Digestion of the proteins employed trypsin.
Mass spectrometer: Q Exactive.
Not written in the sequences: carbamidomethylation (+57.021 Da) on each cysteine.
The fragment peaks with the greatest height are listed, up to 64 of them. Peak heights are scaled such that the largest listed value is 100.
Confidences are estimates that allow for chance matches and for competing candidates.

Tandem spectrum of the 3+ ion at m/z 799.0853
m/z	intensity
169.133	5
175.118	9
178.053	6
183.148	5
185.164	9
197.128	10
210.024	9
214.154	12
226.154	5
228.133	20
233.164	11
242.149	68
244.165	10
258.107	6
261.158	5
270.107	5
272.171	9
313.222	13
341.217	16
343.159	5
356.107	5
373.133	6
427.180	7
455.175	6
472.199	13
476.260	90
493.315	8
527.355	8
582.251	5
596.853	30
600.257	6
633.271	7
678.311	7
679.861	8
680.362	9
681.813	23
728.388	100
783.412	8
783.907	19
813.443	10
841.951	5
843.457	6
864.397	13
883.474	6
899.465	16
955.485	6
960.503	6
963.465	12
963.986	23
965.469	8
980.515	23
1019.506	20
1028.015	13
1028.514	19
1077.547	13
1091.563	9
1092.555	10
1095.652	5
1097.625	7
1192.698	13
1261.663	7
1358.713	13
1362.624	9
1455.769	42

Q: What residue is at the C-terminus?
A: R, arginine.

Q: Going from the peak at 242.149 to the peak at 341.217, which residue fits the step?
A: The gap amounts to 99.068; the matching residue is valine (V) at residue mass 99.068.

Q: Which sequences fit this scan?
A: AGIVQEDVQPPGLKVWSDPFGR
Reliability: very high, 99%
Other contenders: -

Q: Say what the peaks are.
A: 175.118 -> y1, 214.154 -> a3, 228.133 -> internal-VQ, 242.149 -> b3, 258.107 -> internal-QE, 313.222 -> a4, 341.217 -> b4, 343.159 -> internal-DVQ, 373.133 -> internal-QED, 472.199 -> internal-VQED, 476.260 -> y4, 493.315 -> internal-PPGLK, 679.861 -> y12++, 680.362 -> y12++ 13C, 728.388 -> y13++, 783.412 -> y14-H2O++, 783.907 -> y14-NH3++, 841.951 -> y15++, 864.397 -> y7, 899.465 -> y16++, 963.465 -> y8, 963.986 -> y17++, 1019.506 -> b10-H2O, 1028.015 -> y18++, 1028.514 -> y18++ 13C, 1077.547 -> y19++, 1091.563 -> y9, 1261.663 -> y11, 1358.713 -> y12, 1455.769 -> y13